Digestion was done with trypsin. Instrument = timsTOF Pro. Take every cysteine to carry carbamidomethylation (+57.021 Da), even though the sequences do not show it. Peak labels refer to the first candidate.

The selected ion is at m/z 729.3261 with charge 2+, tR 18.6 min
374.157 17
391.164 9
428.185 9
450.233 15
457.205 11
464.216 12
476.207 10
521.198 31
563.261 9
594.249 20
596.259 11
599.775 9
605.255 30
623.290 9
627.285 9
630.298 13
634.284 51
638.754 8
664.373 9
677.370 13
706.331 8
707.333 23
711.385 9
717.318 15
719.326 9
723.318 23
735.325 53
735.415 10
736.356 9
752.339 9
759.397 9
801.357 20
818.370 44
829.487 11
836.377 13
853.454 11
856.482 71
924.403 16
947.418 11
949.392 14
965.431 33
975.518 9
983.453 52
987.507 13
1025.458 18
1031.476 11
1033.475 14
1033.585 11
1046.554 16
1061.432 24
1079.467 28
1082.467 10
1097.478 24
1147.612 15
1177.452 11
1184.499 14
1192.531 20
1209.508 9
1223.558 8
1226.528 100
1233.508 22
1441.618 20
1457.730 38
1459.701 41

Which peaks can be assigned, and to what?
ion	m/z
y6+	723.318
b4+	374.157
b5+ +M[+15.9949]	521.198
b6+ +L	634.284
b7+ +T	735.325
b8+ +T	836.377
b9+ +F	983.453
b10+ +N	1097.478
b11+ +E	1226.528
y4-H2O+	457.205
y5-NH3+	605.255
b7-H2O+	717.318
b8-H2O+	818.370
b9-H2O+	965.431
b10-H2O+	1079.467
b11-NH3+	1209.508
a7+	707.333

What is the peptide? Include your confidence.
NSTAM[+15.9949]LTTFNEVN
Confidence in the match: 99%

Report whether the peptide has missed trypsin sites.
The peptide contains none.

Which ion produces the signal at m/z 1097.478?
The identity of the m/z 1097.478 peak is b10+: the first 10 residues (NSTAMLTTFN), charge 1+.

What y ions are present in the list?
y6.

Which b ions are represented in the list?
b4, b5, b6, b7, b8, b9, b10 and b11.